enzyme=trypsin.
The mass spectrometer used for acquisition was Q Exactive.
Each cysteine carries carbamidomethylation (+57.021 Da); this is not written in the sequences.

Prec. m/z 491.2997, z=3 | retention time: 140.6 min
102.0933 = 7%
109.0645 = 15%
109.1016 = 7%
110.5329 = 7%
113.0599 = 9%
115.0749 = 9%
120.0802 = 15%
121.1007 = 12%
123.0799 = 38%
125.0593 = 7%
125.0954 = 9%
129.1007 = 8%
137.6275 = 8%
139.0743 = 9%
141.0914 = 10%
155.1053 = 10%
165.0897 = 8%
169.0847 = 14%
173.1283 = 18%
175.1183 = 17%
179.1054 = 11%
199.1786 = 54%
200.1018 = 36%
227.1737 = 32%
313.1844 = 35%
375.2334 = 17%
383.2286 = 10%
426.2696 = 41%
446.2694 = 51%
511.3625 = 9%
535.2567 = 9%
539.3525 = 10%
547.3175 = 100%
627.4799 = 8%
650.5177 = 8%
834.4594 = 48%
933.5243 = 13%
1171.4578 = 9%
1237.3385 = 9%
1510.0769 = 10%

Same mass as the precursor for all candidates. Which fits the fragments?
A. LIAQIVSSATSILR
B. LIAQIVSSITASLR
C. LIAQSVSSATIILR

B, peptide LIAQIVSSITASLR. b and y ions matched to peaks: 6 for A, 9 for B and 3 for C.

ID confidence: 0.99
Ions assigned:
175.1183: y1
199.1786: a2
200.1018: AQ internal
227.1737: b2
313.1844: IAQ internal
375.2334: y3
426.2696: b4
446.2694: y4
539.3525: b5
547.3175: y5
834.4594: y8
933.5243: y9